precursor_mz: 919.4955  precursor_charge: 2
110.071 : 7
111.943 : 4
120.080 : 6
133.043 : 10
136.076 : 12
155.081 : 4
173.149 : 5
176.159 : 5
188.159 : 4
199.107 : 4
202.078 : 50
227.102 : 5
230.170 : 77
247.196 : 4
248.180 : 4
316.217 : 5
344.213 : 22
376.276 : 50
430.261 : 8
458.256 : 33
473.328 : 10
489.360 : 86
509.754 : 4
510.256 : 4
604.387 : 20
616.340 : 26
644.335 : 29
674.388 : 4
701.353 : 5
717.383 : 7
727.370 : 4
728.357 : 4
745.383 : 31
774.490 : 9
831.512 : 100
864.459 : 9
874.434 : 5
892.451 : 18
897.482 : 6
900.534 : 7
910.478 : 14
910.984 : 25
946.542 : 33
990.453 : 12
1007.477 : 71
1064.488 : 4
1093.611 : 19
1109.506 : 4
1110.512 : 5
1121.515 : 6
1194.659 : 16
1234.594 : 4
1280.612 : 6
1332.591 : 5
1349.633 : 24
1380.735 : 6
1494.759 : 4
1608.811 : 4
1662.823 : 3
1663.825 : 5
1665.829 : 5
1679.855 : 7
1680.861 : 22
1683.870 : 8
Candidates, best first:
#1 [+229.1629]-NNWTFN[+0.9840]GGIDLK[+229.1629] (prob. 0.99)
Formula: C78[13C]8H130N18[15N]2O24
Matched intensity: 75%
Bonds covered: 11 of 11
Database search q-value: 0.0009
Measured neutral mass: 1836.976 Da
Stretches of unproven order: none
Explained peaks:
376.276,y(1)
489.360,y(2)
604.387,y(3)
774.490,y(5)
831.512,y(6)
946.542,y(7)
1093.611,y(8)
1194.659,y(9)
1380.735,y(10)
344.213,b(1)
458.256,b(2)
644.335,b(3)
745.383,b(4)
892.451,b(5)
1007.477,b(6)
1121.515,b(8)
1234.594,b(9)
1349.633,b(10)
727.370,b(4)-H2O
728.357,b(4)-NH3
874.434,b(5)-H2O
990.453,b(6)-NH3
316.217,a(1)
430.261,a(2)
616.340,a(3)
717.383,a(4)
864.459,a(5)
910.984,p-NH3²⁺
120.080,imm F
230.170,tag ion

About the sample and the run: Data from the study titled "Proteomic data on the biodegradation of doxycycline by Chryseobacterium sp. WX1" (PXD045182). The sample originates from Chryseobacterium sp. P567. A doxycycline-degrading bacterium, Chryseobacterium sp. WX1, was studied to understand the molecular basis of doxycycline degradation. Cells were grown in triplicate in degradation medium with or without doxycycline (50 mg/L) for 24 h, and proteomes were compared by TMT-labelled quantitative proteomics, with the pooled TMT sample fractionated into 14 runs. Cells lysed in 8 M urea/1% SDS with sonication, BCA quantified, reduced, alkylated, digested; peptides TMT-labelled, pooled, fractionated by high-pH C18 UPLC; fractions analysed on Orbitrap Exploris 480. The sample: strain: WX1; material: cells; time: 24 h; medium: doxycycline degradation medium. The protein sample was treated with trypsin for digestion. Fragmentation: HCD; instrument: Orbitrap Exploris 480.